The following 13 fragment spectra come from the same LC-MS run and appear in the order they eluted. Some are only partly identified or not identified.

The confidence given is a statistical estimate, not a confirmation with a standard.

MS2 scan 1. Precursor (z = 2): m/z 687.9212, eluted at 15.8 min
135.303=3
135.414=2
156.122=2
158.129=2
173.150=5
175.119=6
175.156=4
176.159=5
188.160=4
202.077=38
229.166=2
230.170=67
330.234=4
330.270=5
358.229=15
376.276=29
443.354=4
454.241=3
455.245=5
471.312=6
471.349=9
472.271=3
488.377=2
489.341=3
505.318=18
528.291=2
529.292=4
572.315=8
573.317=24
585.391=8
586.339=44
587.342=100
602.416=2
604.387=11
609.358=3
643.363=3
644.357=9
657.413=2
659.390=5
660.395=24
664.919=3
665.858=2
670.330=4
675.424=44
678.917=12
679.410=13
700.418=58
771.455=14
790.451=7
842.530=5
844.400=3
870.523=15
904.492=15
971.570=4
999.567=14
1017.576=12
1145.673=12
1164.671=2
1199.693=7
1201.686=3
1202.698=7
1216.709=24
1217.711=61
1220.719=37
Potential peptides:
1) K[TMT6plex]LNDAVEK[TMT6plex] - leaning
2) [TMT6plex]-KLNDAVEK[TMT6plex] - doubtful
Fragment ions for the first candidate:
mz,ion
230.170,cleaved tag
330.270,a1
376.276,y1
443.354,a2
471.349,b2
505.318,y2
585.391,b3
604.387,y3
657.413,y4-H2O
675.424,y4
678.917,precursor-H2O^2
679.410,precursor-NH3^2
700.418,b4
771.455,b5
790.451,y5
842.530,a6
870.523,b6
904.492,y6
971.570,a7
999.567,b7
1017.576,y7

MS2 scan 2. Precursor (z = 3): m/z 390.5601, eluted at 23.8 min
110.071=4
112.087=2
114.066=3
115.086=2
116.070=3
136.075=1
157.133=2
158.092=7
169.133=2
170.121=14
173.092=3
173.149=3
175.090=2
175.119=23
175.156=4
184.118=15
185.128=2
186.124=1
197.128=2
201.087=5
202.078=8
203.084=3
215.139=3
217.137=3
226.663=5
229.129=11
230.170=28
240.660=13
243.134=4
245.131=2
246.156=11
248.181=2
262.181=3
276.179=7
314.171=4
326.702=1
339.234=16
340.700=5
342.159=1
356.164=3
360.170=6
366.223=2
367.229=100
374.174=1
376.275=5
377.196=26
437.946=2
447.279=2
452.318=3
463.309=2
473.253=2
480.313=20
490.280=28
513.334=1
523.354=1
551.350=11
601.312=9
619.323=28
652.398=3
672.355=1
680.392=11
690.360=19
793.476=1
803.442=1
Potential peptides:
1) [TMT6plex]-HLAELMAR - confident
Precursor mass error: -0.4 ppm
Fragment ions:
mz,ion
110.071,Imm-H
112.087,Imm-R-NH3
157.133,int LA-CO
158.092,y1-NH3
173.092,int AE-CO
175.090,int MA-CO
175.119,y1
184.118,b1^2
185.128,int LA
201.087,int AE
203.084,int MA
215.139,int EL-CO
217.137,int LM-CO
229.129,y2-NH3
230.170,cleaved tag
240.660,b2^2
243.134,int EL
245.131,int LM
246.156,y2
276.179,b3^2
314.171,int LAE
339.234,a1
340.700,b4^2
356.164,int ELM-H2O
360.170,y3-NH3
367.229,b1
374.174,int ELM
377.196,y3
452.318,a2
473.253,y4-NH3
480.313,b2
490.280,y4
523.354,a3
551.350,b3
601.312,y5-H2O
619.323,y5
652.398,a4
672.355,y6-H2O
680.392,b4
690.360,y6
793.476,b5
803.442,y7

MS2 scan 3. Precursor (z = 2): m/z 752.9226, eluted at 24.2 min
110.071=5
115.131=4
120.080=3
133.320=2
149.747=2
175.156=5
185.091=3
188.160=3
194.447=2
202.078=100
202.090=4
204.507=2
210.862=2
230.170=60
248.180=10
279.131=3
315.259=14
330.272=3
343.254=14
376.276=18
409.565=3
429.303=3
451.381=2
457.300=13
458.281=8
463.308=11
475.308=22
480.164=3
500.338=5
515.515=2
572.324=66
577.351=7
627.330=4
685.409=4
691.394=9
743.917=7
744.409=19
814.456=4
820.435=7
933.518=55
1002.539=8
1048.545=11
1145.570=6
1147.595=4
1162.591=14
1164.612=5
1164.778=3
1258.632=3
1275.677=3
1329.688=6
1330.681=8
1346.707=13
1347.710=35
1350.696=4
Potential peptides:
1) [TMT6plex]-INN[Deamidated]LENNSK[TMT6plex] - confident
Precursor mass error: +0.5 ppm
Fragment ions:
mz,ion
230.170,cleaved tag
315.259,a1
343.254,b1
376.276,y1
429.303,a2
457.300,b2
463.308,y2
572.324,b3
577.351,y3
685.409,b4
691.394,y4
743.917,precursor-H2O^2
744.409,precursor-NH3^2
814.456,b5
820.435,y5
933.518,y6
1048.545,y7
1145.570,y8-NH3
1162.591,y8

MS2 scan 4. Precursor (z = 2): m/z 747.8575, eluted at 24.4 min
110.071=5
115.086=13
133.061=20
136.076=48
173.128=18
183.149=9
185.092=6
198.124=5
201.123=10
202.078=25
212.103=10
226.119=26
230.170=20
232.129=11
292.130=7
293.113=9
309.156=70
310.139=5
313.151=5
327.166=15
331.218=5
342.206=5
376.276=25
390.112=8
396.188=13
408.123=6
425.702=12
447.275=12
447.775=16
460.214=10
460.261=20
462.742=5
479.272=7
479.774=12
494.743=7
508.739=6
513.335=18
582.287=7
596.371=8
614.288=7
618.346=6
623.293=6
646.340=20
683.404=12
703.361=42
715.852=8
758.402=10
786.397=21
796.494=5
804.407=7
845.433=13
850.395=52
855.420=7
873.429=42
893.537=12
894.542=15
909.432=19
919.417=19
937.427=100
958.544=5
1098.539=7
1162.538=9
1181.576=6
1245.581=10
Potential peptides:
1) [TMT6plex]-TEWGM[Oxidation]SPQTVN - confident
Precursor mass error: -1.3 ppm
Fragment ions:
mz,ion
133.061,y1
230.170,cleaved tag
232.129,y2
309.156,int PQT-H2O
313.151,int SPQ
327.166,int PQT
331.218,b1
460.261,b2
618.346,a3
646.340,b3
703.361,b4
786.397,b5-CH4SO
850.395,b5
873.429,b6-CH4SO
909.432,a6
919.417,b6-H2O
937.427,b6
1098.539,b8-CH4SO
1162.538,b8
1245.581,b9-H2O

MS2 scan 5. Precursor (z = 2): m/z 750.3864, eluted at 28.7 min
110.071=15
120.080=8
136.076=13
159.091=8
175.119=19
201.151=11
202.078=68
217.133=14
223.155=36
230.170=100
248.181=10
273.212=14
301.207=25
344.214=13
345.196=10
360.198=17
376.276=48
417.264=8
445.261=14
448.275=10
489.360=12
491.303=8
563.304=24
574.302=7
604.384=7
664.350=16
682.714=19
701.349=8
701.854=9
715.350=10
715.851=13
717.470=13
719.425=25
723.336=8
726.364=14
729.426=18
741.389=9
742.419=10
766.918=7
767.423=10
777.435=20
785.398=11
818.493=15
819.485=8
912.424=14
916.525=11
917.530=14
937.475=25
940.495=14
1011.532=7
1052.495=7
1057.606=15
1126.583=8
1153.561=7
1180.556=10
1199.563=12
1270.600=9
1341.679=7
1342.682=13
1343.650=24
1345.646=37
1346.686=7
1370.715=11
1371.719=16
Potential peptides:
1) [TMT6plex]-AFDTIYAEGQR - confident
Precursor mass error: -2.4 ppm
Fragment ions:
mz,ion
120.080,Imm-F
136.076,Imm-Y
175.119,y1
230.170,cleaved tag
273.212,a1
301.207,b1
360.198,y3
448.275,b2
563.304,b3
664.350,b4
723.336,y6
741.389,precursor-H2O^2
777.435,b5
937.475,y8
940.495,b6
1011.532,b7
1052.495,y9
1199.563,y10

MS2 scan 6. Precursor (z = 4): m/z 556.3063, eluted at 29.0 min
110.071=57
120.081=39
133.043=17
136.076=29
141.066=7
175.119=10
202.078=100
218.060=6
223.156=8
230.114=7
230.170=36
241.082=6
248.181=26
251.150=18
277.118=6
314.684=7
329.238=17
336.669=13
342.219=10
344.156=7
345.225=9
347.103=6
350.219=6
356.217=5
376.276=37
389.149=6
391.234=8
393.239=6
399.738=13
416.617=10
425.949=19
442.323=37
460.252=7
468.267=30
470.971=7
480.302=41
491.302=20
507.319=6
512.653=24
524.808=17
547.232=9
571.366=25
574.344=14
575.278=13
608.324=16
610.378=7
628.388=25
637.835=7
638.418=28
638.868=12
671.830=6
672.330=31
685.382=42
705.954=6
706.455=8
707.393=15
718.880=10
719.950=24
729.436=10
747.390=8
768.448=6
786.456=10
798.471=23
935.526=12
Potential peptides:
1) [TMT6plex]-VIQ[Deamidated]GTGC[Carbamidomethyl]EVIHLGHDK[TMT6plex] - confident
Precursor mass error: +1.4 ppm
Fragment ions:
mz,ion
110.071,Imm-H
133.043,Imm-C(cam)
230.170,cleaved tag
314.684,y3^2
329.238,b1
347.103,int GC[Carbamidomethyl]E
350.219,int VIH
376.276,y1
389.149,int C[Carbamidomethyl]EV
399.738,y5^2
442.323,b2
468.267,y6^2
491.302,y2
524.808,y7^2
571.366,b3
574.344,y8^2
610.378,b4-H2O
628.388,b4
638.868,y9^2
685.382,y4
718.880,y10^2
729.436,b5
747.390,y11^2
768.448,b6-H2O
786.456,b6
798.471,y5
935.526,y6

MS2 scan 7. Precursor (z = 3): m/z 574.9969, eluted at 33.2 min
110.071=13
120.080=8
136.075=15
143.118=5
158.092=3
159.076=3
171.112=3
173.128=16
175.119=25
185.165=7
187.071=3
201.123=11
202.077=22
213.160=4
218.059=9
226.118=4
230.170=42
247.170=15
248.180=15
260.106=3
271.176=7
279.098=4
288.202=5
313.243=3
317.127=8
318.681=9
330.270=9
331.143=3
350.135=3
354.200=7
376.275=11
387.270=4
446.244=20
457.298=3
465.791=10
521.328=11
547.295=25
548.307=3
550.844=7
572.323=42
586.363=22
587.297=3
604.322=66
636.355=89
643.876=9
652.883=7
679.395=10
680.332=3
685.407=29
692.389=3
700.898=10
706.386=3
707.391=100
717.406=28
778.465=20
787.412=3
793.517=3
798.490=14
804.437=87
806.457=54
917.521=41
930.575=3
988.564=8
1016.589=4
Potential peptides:
1) K[TMT6plex]YDAVISIGC[Carbamidomethyl]VIR - fairly confident
2) [TMT6plex]-KYDAVISIGC[Carbamidomethyl]VIR - doubtful
Precursor mass error: -0.7 ppm
Fragment ions for the first candidate:
mz,ion
136.075,Imm-Y
143.118,int AV-CO
158.092,y1-NH3
159.076,int DA-CO
171.112,int AV
173.128,int IS-CO
175.119,y1
185.165,int VI-CO
187.071,int DA
201.123,int IS
213.160,int VI
218.059,int GC[Carbamidomethyl]
230.170,cleaved tag
260.106,int C[Carbamidomethyl]V
271.176,y2-NH3
279.098,int YD
288.202,y2
317.127,int GC[Carbamidomethyl]V
318.681,b3^2
330.270,a1
331.143,int IGC[Carbamidomethyl]
350.135,int YDA
354.200,b4^2
387.270,y3
521.328,b2
587.297,y5-NH3
604.322,y5
636.355,b3
679.395,a4
707.391,b4
717.406,y6
778.465,a5
787.412,y7-NH3
804.437,y7
806.457,b5
917.521,y8
988.564,b7-H2O
1016.589,y9

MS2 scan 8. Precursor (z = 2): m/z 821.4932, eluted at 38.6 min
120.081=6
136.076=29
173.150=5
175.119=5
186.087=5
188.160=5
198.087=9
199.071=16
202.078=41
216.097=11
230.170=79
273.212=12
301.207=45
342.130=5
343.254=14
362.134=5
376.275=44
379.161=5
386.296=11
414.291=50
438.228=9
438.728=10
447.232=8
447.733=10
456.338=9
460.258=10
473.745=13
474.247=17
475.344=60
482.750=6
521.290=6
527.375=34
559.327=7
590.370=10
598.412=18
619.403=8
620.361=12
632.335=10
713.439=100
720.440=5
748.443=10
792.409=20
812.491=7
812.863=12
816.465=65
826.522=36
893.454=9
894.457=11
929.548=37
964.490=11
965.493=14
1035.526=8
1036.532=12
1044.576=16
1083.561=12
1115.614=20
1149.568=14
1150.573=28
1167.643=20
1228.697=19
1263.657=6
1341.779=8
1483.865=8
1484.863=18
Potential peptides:
1) [TMT6plex]-AILADLPEDVK[TMT6plex] - confident
Precursor mass error: -2.2 ppm
Fragment ions:
mz,ion
230.170,cleaved tag
273.212,a1
301.207,b1
342.130,int PED
376.275,y1
386.296,a2
414.291,b2
475.344,y2
527.375,b3
590.370,y3
598.412,b4
713.439,b5
812.491,precursor-H2O^2
816.465,y5
826.522,b6
929.548,y6
1044.576,y7
1115.614,y8
1167.643,b9
1228.697,y9
1341.779,y10

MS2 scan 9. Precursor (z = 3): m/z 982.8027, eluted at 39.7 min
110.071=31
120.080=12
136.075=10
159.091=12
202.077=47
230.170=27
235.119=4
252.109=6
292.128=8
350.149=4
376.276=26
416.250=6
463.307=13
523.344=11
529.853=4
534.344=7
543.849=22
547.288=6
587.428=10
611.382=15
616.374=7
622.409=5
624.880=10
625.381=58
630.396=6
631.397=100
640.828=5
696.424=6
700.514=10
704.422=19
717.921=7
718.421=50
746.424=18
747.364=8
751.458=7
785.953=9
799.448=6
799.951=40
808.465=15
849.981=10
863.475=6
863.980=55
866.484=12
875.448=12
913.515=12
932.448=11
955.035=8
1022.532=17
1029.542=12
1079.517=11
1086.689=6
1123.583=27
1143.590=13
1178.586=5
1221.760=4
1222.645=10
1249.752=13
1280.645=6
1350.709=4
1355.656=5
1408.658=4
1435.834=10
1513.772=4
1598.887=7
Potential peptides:
1) [TMT6plex]-WMAEQGFVN[Deamidated]NC[Carbamidomethyl]VHNYDEVFK[TMT6plex] - tentative
2) [TMT6plex]-WMAEQGFVNN[Deamidated]C[Carbamidomethyl]VHNYDEVFK[TMT6plex] - tentative
Fragment ions for the first candidate:
mz,ion
110.071,Imm-H
120.080,Imm-F
136.075,Imm-Y
159.091,Imm-W
230.170,cleaved tag
376.276,y1
416.250,b1
523.344,y2
547.288,b2
622.409,y3
640.828,y8^2
747.364,b4
751.458,y4
866.484,y5
932.448,b6
1029.542,y6
1079.517,b7
1143.590,y7
1178.586,b8
1280.645,y8

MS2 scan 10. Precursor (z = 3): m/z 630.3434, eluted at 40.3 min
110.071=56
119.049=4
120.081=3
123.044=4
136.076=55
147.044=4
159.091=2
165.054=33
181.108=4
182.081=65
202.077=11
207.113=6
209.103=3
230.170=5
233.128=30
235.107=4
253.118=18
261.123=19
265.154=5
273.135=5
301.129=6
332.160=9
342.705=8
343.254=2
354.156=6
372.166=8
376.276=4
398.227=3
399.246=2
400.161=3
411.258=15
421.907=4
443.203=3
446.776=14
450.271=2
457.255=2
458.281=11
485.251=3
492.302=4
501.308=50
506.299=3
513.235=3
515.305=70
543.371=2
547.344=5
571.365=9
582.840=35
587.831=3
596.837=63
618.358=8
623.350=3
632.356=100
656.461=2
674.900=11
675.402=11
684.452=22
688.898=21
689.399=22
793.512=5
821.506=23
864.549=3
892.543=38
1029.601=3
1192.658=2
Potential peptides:
1) [TMT6plex]-LDLLHAHYAIPYAY - confident
Precursor mass error: -0.1 ppm
Fragment ions:
mz,ion
110.071,Imm-H
136.076,Imm-Y
181.108,int HA-CO
182.081,y1
209.103,int HA
230.170,cleaved tag
233.128,int PY-CO
235.107,y2-H2O
253.118,y2
261.123,int PY
273.135,int HY-CO
301.129,int HY
332.160,int PYA
343.254,b1
372.166,int AHY
411.258,b5^2
443.203,int AHYA
446.776,b6^2
458.281,b2
485.251,int HYAI
506.299,b7-H2O^2
513.235,y4
515.305,b7^2
543.371,a3
571.365,b3
587.831,b8-H2O^2
596.837,b8^2
623.350,b9-H2O^2
632.356,b9^2
684.452,b4
688.898,b10^2
689.399,b10^2 M+1
793.512,a5
821.506,b5
864.549,a6
892.543,b6
1029.601,b7
1192.658,b8

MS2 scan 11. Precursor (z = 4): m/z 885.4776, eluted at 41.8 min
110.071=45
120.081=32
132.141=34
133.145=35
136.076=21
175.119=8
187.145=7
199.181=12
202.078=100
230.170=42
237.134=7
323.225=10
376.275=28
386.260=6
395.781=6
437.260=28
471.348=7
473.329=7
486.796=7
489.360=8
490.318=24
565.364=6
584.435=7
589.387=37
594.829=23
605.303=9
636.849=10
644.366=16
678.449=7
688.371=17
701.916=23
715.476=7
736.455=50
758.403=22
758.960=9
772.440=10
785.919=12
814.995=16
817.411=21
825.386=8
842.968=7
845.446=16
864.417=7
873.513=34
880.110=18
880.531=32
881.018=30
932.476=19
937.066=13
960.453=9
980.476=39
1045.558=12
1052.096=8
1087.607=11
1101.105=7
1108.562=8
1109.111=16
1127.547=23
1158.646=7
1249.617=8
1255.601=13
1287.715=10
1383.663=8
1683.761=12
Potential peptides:
1) IITHPNFNGNTLDNDIMLIK[TMT6plex]LSSPATLNSR - fairly confident
Precursor mass error: -0.1 ppm
Fragment ions:
mz,ion
110.071,Imm-H
120.081,Imm-F
175.119,y1
199.181,a2
230.170,cleaved tag
584.435,int LIK[TMT6plex]
605.303,b11^2
701.916,y11^2
715.476,int MLIK[TMT6plex]
758.403,y7
814.995,y13^2
825.386,b15-NH3^2
845.446,y8
880.531,y14^2
932.476,y9
937.066,y15^2
1045.558,y10
1108.562,b10
1109.111,y18^2

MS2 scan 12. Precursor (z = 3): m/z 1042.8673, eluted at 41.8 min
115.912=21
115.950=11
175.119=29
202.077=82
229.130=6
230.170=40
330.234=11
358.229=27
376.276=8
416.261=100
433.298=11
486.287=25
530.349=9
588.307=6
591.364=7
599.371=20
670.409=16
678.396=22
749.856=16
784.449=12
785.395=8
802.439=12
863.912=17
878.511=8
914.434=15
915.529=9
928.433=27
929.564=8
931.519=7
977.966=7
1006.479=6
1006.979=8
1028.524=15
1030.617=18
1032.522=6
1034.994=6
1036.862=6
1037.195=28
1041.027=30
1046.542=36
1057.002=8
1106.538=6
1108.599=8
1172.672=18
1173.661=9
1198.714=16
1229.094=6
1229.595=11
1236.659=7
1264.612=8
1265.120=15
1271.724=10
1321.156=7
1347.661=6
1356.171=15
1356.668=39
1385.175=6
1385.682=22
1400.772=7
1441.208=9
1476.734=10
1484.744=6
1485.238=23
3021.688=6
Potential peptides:
1) [TMT6plex]-QQLANFDTQSNVEEVGTVLTIGDGIAR with a sodium ion in place of a proton (+21.982 Da) (unlocalised) - fairly confident
Fragment ions:
mz,ion
175.119,y1
229.130,y2-NH3
230.170,cleaved tag
330.234,a1
358.229,b1
416.261,y4
486.287,b2
588.307,y6
599.371,b3
670.409,b4
784.449,b5
802.439,y8
915.529,y9
931.519,b6
1028.524,b7-H2O
1032.522,y20-NH3^2
1036.862,precursor-H2O^3
1037.195,precursor-NH3^3
1041.027,y20^2
1046.542,b7
1172.672,y12
1229.094,y23^2
1229.595,y23^2 M+1
1264.612,y24^2
1265.120,y24^2 M+1
1271.724,y13
1321.156,y25^2
1385.175,y26^2
1400.772,y14
1476.734,b11

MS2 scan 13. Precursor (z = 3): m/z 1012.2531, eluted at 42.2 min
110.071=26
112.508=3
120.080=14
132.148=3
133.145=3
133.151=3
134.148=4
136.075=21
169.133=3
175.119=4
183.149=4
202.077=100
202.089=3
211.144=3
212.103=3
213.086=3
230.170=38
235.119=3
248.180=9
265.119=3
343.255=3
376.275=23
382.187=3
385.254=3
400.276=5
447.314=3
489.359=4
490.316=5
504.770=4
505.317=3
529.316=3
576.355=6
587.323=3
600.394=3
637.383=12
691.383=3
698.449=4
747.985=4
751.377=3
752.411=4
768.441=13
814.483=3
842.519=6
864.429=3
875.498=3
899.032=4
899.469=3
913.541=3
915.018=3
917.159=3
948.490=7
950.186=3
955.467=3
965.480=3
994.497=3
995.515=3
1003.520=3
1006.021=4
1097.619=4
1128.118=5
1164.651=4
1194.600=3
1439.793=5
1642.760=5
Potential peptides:
1) [TMT6plex]-GLIITDK[TMT6plex]PVVMGNLSYALDAEK[TMT6plex] - confident
Precursor mass error: -0.6 ppm
Fragment ions:
mz,ion
136.075,Imm-Y
230.170,cleaved tag
376.275,y1
400.276,b2
505.317,y2
576.355,y3
600.394,b7^2
691.383,y4
698.449,b9^2
747.985,b10^2
842.519,b6
875.498,y6
899.032,b13^2

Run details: Source species: Chryseobacterium sp. P567. Sample details: strain: WX1; material: cells; time: 24 h; medium: doxycycline degradation medium. Proteins were proteolysed with trypsin. How were the spectra acquired? On Orbitrap Exploris 480, using HCD.